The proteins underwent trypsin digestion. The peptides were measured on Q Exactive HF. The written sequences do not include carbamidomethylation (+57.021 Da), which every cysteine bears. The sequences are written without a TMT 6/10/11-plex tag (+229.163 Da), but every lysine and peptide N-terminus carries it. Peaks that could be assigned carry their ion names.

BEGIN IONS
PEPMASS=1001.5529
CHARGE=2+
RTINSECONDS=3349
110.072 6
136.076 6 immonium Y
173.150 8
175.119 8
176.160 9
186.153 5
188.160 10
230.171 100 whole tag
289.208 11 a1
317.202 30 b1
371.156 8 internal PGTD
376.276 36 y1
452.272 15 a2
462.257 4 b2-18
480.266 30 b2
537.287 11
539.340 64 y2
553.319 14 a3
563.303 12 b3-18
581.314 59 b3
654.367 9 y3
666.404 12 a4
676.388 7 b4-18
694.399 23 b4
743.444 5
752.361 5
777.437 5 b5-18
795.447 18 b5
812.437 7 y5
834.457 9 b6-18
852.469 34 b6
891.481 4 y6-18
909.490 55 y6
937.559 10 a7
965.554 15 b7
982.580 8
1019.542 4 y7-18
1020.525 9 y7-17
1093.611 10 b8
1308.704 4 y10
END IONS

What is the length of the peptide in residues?
14 residues long.

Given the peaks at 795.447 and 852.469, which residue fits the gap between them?
Difference 57.022, in line with glycine (G) (residue mass 57.021).

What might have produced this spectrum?
SYTITGLQPGTDYK, very strong, 99%

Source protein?
Fibronectin (Fn1, P11276), residues 1957 to 1970.

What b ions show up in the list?
b1, b2, b3, b4, b5, b6, b7 and b8.

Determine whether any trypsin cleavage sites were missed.
Zero missed sites.

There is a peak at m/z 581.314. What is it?
The ion observed at m/z 581.314 is b3. It represents the first 3 residues (SYT), charge 1+.